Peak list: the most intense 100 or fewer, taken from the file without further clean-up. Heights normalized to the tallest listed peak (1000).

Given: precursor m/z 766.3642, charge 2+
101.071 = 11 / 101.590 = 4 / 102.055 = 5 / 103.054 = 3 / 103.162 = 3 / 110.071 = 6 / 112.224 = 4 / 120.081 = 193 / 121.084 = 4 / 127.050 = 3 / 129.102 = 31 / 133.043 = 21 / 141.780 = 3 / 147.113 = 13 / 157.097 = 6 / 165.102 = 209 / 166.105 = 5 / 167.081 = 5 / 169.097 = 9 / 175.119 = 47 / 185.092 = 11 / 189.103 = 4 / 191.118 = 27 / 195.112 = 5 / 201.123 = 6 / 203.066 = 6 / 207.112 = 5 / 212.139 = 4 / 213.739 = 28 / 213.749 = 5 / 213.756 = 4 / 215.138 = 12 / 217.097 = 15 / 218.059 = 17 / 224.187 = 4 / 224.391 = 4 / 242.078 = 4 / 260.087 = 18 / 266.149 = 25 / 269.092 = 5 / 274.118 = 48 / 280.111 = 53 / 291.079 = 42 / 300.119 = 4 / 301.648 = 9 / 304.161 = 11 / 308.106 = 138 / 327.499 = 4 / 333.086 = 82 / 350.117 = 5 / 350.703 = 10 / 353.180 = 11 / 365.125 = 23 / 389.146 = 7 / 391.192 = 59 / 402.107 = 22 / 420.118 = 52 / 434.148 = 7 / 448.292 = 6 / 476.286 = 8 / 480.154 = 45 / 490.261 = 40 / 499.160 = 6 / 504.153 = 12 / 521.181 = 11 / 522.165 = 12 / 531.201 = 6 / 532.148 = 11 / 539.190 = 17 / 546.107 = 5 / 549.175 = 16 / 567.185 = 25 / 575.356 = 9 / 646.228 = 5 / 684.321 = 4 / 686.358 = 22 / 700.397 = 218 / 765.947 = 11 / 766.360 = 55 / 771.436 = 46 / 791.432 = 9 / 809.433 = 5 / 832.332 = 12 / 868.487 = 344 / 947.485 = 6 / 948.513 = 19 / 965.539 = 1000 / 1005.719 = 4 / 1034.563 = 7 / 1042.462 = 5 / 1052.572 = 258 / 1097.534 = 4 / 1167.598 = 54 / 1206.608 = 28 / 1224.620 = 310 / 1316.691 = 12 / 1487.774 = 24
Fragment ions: 175.119 [y1+], 304.161 [y2+], 391.192 [y3+], 490.261 [y4+], 700.397 [y6+], 771.436 [y7+], 868.487 [y8+], 965.539 [y9+], 1052.572 [y10+], 1167.598 [y11+], 1224.620 [y12+], 308.106 [b2+], 365.125 [b3+], 480.154 [b4+], 567.185 [b5+], 832.332 [b8+], 1042.462 [b10+], 948.513 [y9-NH3+], 1034.563 [y10-H2O+], 1206.608 [y12-H2O+], 684.321 [y13-NH3++], 549.175 [b5-H2O+], 646.228 [b6-H2O+], 280.111 [a2+], 539.190 [a5+], 766.360 [parent++], 157.097 [SP-CO internal], 167.081 [SP-H2O internal], 169.097 [PA internal], 185.092 [SP internal], 195.112 [PP internal], 203.066 [DS internal], 218.059 [C(+57.02)G internal], 242.078 [GDS-H2O internal], 260.087 [GDS internal], 266.149 [PPA internal], 300.119 [DSP internal], 333.086 [C(+57.02)GD internal], 353.180 [SPPA internal], 420.118 [C(+57.02)GDS internal], 476.286 [PPAPI internal], 575.356 [PPAPIV internal], 102.055 [imm(E)], 120.081 [imm(F)], 133.043 [imm(C(cam))], 121.084 [imm(F) 13C]
Proposed sequence: FC(+57.02)GDSPPAPIVSER (0.99)
Mods: carbamidomethylation on C2
Formula: C66H102N18O22S
Calculated monoisotopic mass: 1530.7137 Da
Error: +0.1 ppm
Share of listed intensity explained: 82%
Order taken from the database: F1-C2, P9-I10

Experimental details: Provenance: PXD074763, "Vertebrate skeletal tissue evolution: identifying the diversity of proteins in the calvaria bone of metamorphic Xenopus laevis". Sample origin: Xenopus laevis. The sample: material: calvaria bone (frontoparietal); time: stage NF60 (metamorphic tadpole). enzyme=trypsin. MS instrument: Q Exactive HF-X. The peak lists were processed by MaxQuant, which moves fragments of known charge to their 1+ m/z.